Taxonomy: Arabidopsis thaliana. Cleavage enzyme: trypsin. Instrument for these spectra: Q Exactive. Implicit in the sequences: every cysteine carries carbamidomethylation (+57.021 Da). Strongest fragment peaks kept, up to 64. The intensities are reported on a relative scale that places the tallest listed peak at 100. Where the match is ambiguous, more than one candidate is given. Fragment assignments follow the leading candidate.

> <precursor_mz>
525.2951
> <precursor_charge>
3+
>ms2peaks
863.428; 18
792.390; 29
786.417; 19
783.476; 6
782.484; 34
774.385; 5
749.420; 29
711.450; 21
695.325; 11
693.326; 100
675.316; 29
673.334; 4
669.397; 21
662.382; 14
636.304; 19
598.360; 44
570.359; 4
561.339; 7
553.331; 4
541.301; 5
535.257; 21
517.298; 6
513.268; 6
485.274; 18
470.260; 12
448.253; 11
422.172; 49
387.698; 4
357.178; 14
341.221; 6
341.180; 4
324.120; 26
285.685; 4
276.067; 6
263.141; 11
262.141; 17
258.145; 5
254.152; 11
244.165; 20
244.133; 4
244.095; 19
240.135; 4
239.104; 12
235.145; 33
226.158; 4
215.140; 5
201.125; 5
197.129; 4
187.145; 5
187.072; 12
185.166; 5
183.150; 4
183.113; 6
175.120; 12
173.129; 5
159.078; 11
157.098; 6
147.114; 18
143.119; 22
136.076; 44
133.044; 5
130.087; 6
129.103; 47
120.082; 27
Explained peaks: [(129.103, "y1-H2O"), (130.087, "y1-NH3"), (133.044, "imm C(cam)"), (147.114, "y1"), (157.098, "VG internal"), (159.078, "GT internal"), (187.145, "TL-CO internal"), (197.129, "TL-H2O internal"), (215.140, "TL internal"), (240.135, "VGT-H2O internal"), (244.095, "DGA internal"), (244.133, "y2-H2O"), (258.145, "VGT internal"), (262.141, "y2"), (276.067, "CD internal"), (341.221, "LAVG internal"), (357.178, "DGAL internal"), (387.698, "y7-H2O²⁺"), (422.172, "y3"), (485.274, "b5"), (535.257, "y4"), (598.360, "b6"), (636.304, "y5"), (675.316, "y6-H2O"), (693.326, "y6"), (711.450, "b7"), (774.385, "y7-H2O"), (782.484, "b8"), (792.390, "y7"), (863.428, "y8")]
Shortlist: {"LKDGALLAVGTLCDK": "99%"}
Modified residues: only the fixed ones
Monoisotopic mass: 1572.8545 Da
Mass error: +5.7 ppm
Intensity explained: 57%
Neutral mass: 1572.863 Da
Order not fixed by the main ion series: L1-A5